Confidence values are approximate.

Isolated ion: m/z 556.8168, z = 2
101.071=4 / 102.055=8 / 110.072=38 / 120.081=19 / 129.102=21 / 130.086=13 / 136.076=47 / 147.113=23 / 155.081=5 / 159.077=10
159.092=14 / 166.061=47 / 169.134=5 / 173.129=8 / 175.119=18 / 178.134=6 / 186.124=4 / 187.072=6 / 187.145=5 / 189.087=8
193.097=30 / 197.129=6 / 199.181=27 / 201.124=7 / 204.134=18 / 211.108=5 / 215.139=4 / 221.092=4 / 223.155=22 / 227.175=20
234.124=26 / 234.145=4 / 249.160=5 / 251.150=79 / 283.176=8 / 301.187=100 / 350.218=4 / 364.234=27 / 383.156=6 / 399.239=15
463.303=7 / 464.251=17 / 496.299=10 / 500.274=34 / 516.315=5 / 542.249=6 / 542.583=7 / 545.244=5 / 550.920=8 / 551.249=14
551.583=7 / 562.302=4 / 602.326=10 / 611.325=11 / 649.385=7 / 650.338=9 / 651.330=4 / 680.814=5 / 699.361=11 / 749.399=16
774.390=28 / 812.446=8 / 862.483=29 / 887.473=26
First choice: IHLVWYPGK
Estimated confidence: 0.99
Competing matches: none close
Theoretical neutral mass: 1111.6179 Da
Observed mass: 1111.619 Da
Fragment matches: 301.187 (y3); 251.150 (b2); 136.076 (imm Y); 110.072 (imm H); 500.274 (y8^2+); 862.483 (y7); 364.234 (b3); 147.113 (y1); 223.155 (a2); 129.102 (y1-H2O); 204.134 (y2); 464.251 (y4); 749.399 (y6); 399.239 (int. LVW); 159.092 (imm W); 130.086 (y1-NH3); 812.446 (b6); 283.176 (y3-H2O); 463.303 (b4); 649.385 (b5); 155.081 (int. PG); 186.124 (y2-H2O); 350.218 (int. HLV); 562.302 (int. LVWY)

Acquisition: Species of origin: Homo sapiens. Sample details: material: saliva; clinical group: healthy; fraction: 2. The sample was digested using trypsin. Method used for fragmentation: HCD.